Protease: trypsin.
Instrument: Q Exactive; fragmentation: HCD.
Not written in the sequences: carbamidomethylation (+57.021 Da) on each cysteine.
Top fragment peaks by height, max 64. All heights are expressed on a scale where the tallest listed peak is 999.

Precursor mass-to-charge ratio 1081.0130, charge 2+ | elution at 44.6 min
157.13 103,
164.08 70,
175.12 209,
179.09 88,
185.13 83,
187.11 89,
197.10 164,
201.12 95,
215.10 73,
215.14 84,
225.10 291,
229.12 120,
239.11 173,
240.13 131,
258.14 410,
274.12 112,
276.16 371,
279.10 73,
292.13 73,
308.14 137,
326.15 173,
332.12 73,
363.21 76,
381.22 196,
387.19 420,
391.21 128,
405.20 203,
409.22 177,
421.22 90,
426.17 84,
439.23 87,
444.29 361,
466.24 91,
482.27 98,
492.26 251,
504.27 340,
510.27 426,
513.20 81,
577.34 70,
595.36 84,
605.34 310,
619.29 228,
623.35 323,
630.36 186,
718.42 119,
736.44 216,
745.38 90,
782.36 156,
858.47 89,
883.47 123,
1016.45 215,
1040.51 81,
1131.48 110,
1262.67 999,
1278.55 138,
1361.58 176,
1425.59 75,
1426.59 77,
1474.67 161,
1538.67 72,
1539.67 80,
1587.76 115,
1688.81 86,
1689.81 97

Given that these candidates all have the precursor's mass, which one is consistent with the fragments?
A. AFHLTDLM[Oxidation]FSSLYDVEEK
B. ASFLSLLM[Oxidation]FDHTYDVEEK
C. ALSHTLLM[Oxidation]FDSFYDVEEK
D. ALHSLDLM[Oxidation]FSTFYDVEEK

ALSHTLLM[Oxidation]FDSFYDVEEK, listed as C. Matching the b and y ions to the spectrum gives 5 for A, 5 for B, 16 for C and 7 for D.

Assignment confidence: firm, 99%
Fragment ions:
| m/z | ion |
|---|---|
| 276.16 | y2 |
| 405.20 | y3 |
| 504.27 | y4 |
| 619.29 | y5 |
| 782.36 | y6 |
| 1016.45 | y8 |
| 1131.48 | y9 |
| 1278.55 | y10 |
| 1425.59 | y11 |
| 1538.67 | y12 |
| 185.13 | b2 |
| 409.22 | b4 |
| 510.27 | b5 |
| 623.35 | b6 |
| 736.44 | b7 |
| 883.47 | b8 |
| 258.14 | y2-H2O |
| 387.19 | y3-H2O |
| 1361.58 | y11-CH4SO |
| 1474.67 | y12-CH4SO |
| 1587.76 | y13-CH4SO |
| 1688.81 | y14-CH4SO |
| 391.21 | b4-H2O |
| 492.26 | b5-H2O |
| 605.34 | b6-H2O |
| 718.42 | b7-H2O |
| 157.13 | a2 |
| 381.22 | a4 |
| 482.27 | a5 |
| 595.36 | a6 |
| 187.11 | DV-CO internal |
| 197.10 | SH-CO internal |
| 201.12 | LS internal |
| 215.10 | DV internal |
| 215.14 | TL internal |
| 225.10 | SH internal |
| 229.12 | VE internal |
| 239.11 | HT internal |
| 279.10 | YD internal |
| 308.14 | SHT-H2O internal |
| 326.15 | SHT internal |
| 426.17 | FYD internal |
| 439.23 | LSHT internal |
| 513.20 | DSFY internal |
| 1426.59 | y11 isotope |
| 1539.67 | y12 isotope |
| 1689.81 | y14-CH4SO isotope |